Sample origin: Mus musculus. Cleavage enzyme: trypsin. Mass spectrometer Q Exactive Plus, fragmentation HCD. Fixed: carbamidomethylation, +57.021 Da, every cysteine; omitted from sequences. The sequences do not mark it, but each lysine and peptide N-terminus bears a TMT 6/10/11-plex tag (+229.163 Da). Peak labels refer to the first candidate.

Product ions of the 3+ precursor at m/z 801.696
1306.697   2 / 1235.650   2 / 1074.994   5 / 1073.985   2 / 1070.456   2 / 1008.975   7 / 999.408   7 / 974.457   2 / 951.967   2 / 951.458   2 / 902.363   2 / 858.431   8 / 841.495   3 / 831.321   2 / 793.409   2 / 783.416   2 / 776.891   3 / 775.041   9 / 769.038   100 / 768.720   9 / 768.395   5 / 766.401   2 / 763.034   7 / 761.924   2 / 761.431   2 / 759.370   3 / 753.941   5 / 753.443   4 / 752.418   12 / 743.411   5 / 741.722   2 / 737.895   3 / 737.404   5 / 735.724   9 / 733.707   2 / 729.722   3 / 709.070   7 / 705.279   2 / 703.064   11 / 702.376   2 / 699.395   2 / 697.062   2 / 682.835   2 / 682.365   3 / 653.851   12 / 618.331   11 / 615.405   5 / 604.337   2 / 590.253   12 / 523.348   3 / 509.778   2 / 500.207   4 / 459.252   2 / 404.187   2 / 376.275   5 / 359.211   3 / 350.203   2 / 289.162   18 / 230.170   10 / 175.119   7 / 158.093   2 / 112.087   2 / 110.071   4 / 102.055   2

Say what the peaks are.
  102.055 immonium E
  112.087 immonium R-NH3
  158.093 y1-NH3
  175.119 y1
  230.170 whole tag
  289.162 y3
  350.203 b4++
  359.211 b1
  404.187 y4
  500.207 y11-H3PO4++
  509.778 b8-NH3++
  590.253 y6
  618.331 b10++
  653.851 b11++
  682.365 b4-NH3
  699.395 b4
  702.376 b12++
  705.279 y7
  737.895 b13++
  766.401 b14++
  769.038 parent-H3PO4+++
  831.321 y9-H3PO4
  858.431 b16-H3PO4++
  902.363 y10-H3PO4
  951.458 b18-H3PO4++
  951.967 b18-H3PO4++ 13C
  999.408 y11-H3PO4
  1008.975 b19-H3PO4++
  1070.456 y12-H3PO4
  1235.650 b10
  1306.697 b11

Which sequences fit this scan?
1. ESPRPPAAAEAPAGS[Phospho]DGEDGGR, probability 99%